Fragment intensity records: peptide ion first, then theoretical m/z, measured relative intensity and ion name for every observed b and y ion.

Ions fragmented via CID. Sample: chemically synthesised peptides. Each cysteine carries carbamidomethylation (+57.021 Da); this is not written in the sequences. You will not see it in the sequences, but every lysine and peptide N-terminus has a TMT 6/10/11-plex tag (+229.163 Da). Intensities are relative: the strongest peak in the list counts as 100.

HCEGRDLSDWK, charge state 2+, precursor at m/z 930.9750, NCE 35
367.229|3.0 [b1]
376.276|12.0 [y1]
439.253|1.0 [y5^2]
492.730|2.0 [b6^2]
527.260|2.0 [b2]
562.355|85.0 [y2]
592.788|6.0 [b8^2]
650.301|13.0 [b9^2]
656.302|6.0 [b3]
667.849|1.0 [y9^2]
677.382|2.0 [y3]
713.324|1.0 [b4]
743.341|3.0 [b10^2]
747.864|3.0 [y10^2]
764.414|3.0 [y4]
869.425|11.0 [b5]
877.498|59.0 [y5]
984.452|16.0 [b6]
992.525|4.0 [y6]
1097.536|5.0 [b7]
1148.626|1.0 [y7]
1184.568|1.0 [b8]
1205.648|9.0 [y8]
1299.595|100.0 [b9]
1485.674|3.0 [b10]
1494.721|3.0 [y10]

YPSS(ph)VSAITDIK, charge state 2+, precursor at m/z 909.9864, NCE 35
376.276|85.9 [y1]
393.234|51.3 [b1]
445.281|3.8 [y6^2]
488.797|5.1 [y7^2]
489.360|100.0 [y2]
490.286|32.1 [b2]
538.332|1.3 [y8^2]
577.318|43.6 [b3]
604.387|5.1 [y3]
621.831|19.2 [y9^2]
705.434|26.9 [y4]
713.873|10.3 [y11^2]
744.317|6.4 [b4]
818.518|70.5 [y5]
843.385|30.8 [b5]
889.556|43.6 [y6]
930.417|3.8 [b6]
976.588|50.0 [y7]
1001.454|6.4 [b7]
1075.656|32.1 [y8]
1114.538|14.1 [b8]
1215.586|3.8 [b9]
1242.654|3.8 [y9]
1329.686|33.3 [y10]
1330.613|39.8 [b10]
1426.739|21.8 [y11]
1443.697|19.2 [b11]

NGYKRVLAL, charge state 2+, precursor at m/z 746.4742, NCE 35
316.223|2.0 [y3]
344.213|6.0 [b1]
401.235|3.0 [b2]
461.282|2.0 [b4^2]
464.829|2.0 [y6^2]
539.332|23.0 [b5^2]
546.361|2.0 [y7^2]
564.298|3.0 [b3]
571.393|7.0 [y5]
574.871|27.0 [y8^2]
588.866|16.0 [b6^2]
645.408|59.0 [b7^2]
680.927|100.0 [b8^2]
921.556|3.0 [b4]
928.651|4.0 [y6]
1091.714|1.0 [y7]
1148.735|9.0 [y8]

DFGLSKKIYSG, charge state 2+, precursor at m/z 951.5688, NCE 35
345.197|23.0 [b1]
492.266|6.0 [b2]
549.287|8.0 [b3]
553.834|2.0 [b6^2]
577.371|16.0 [y6^2]
620.887|4.0 [y7^2]
662.371|7.0 [b4]
677.429|4.0 [y8^2]
705.940|51.0 [y9^2]
732.463|39.0 [b7^2]
749.403|7.0 [b5]
779.474|100.0 [y10^2]
789.005|41.0 [b8^2]
796.477|10.0 [y5]
870.537|41.0 [b9^2]
914.053|37.0 [b10^2]
1106.661|4.0 [b6]
1153.734|6.0 [y6]
1240.767|8.0 [y7]
1353.851|2.0 [y8]
1410.872|5.0 [y9]
1557.940|9.0 [y10]

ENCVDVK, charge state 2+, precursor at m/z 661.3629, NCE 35
359.213|5.0 [b1]
376.276|25.0 [y1]
473.256|5.0 [b2]
475.344|90.0 [y2]
590.371|15.0 [y3]
633.286|15.0 [b3]
689.440|5.0 [y4]
732.355|5.0 [b4]
847.382|100.0 [b5]
849.470|5.0 [y5]
946.450|20.0 [b6]
963.513|15.0 [y6]

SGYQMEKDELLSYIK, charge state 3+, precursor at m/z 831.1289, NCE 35
317.202|4.0 [b1]
374.224|3.0 [b2]
376.276|58.0 [y1]
489.360|44.0 [y2]
537.287|7.0 [b3]
547.837|2.0 [y7^2]
605.350|3.0 [y8^2]
641.847|13.0 [b7^2]
652.423|27.0 [y3]
665.346|12.0 [b4]
699.360|100.0 [b8^2]
739.455|58.0 [y4]
763.882|56.0 [b9^2]
783.979|21.0 [y9^2]
796.386|10.0 [b5]
820.424|32.0 [b10^2]
848.500|7.0 [y10^2]
852.539|29.0 [y5]
876.966|36.0 [b11^2]
914.021|9.0 [y11^2]
920.482|22.0 [b12^2]
925.429|20.0 [b6]
965.623|23.0 [y6]
978.050|11.0 [y12^2]
1002.013|30.0 [b13^2]
1058.555|39.0 [b14^2]
1059.582|13.0 [y13^2]
1088.092|13.0 [y14^2]
1094.666|37.0 [y7]
1209.693|8.0 [y8]
1282.687|1.0 [b7]
1397.714|3.0 [b8]
1526.756|1.0 [b9]
1639.840|1.0 [b10]
1752.924|2.0 [b11]

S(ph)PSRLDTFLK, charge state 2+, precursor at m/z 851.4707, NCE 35
376.276|36.0 [y1]
397.169|11.0 [b1]
483.236|2.0 [b6^2]
489.360|11.0 [y2]
533.760|1.0 [b7^2]
561.348|6.0 [y7^2]
604.864|5.0 [y8^2]
607.294|9.0 [b8^2]
636.428|15.0 [y3]
653.390|49.0 [y9^2]
663.836|12.0 [b9^2]
737.354|100.0 [b4]
965.587|68.0 [y6]
1121.688|5.0 [y7]
1208.720|2.0 [y8]
1213.582|5.0 [b8]
1305.773|34.0 [y9]
1326.666|16.0 [b9]